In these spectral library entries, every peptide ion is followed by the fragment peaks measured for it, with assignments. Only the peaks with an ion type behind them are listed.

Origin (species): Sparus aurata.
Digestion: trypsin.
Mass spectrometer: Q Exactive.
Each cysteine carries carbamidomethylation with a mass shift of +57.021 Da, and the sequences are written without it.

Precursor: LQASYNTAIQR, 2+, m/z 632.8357
(1023.5200,100%) [y9]
(242.1495,81%) [b2]
(952.4845,52%) [y8]
(702.3865,39%) [y6]
(225.1231,34%) [b2-17]
(865.4515,30%) [y7]
(313.1870,27%) [b3]
(567.2867,23%) [y10-18^2]
(175.1190,23%) [y1]
(136.0757,20%) [immonium Y]
(588.3451,20%) [y5]
(487.2984,19%) [y4]
(303.1779,14%) [y2]
(416.2601,10%) [y3]
(1134.5530,10%) [y10-17]
(101.0713,10%) [immonium Q]
(200.1028,6%) [int QA]
Confidence: 99%

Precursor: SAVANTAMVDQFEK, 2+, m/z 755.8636
(258.1443,100%) [b3]
(159.0762,80%) [b2]
(967.4485,56%) [y8]
(896.4122,49%) [y7]
(666.3087,48%) [y5]
(551.2791,36%) [y4]
(171.1128,35%) [int AV]
(131.0813,35%) [a2]
(1182.5409,33%) [y10]
(765.3751,29%) [y6]
(423.2224,22%) [y3]
(120.0807,19%) [immonium F]
Confidence: 99%

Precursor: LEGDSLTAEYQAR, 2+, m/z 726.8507
(838.4015,100%) [y7]
(215.1386,70%) [a2]
(243.1333,63%) [b2]
(1210.5615,50%) [y11]
(537.2738,46%) [y4]
(737.3529,46%) [y6]
(1038.5161,43%) [y9]
(666.3174,42%) [y5]
(951.4825,32%) [y8]
(175.1181,17%) [y1]
Confidence: 99%

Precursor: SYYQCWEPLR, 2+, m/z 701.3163
(223.1074,100%) [a2]
(136.0756,92%) [immonium Y]
(860.4057,69%) [y6]
(385.2551,63%) [y3]
(251.1023,36%) [b2]
(988.4661,30%) [y7]
(292.1287,25%) [int YQ]
(1151.5302,24%) [y8]
(514.2981,23%) [y4]
(175.1190,16%) [y1]
(971.4415,13%) [y7-17]
(485.7291,11%) [y7-18^2]
(368.2281,10%) [y3-17]
(496.2901,6%) [y4-18]
(159.0916,5%) [immonium W]
(458.1477,5%) [int CWE-18]
(476.1592,5%) [int CWE]
(319.1228,4%) [int CW-28]
(133.0431,4%) [immonium C(cam)]
(970.4506,3%) [y7-18]
(288.2019,3%) [y2]
(101.0713,3%) [immonium Q]
(452.1599,3%) [int YQC]
(289.0953,3%) [int QC]
(414.1659,3%) [b3]
(843.3787,2%) [y6-17]
(342.1782,2%) [y5-17^2]
(347.1180,2%) [int CW]
Confidence: 99%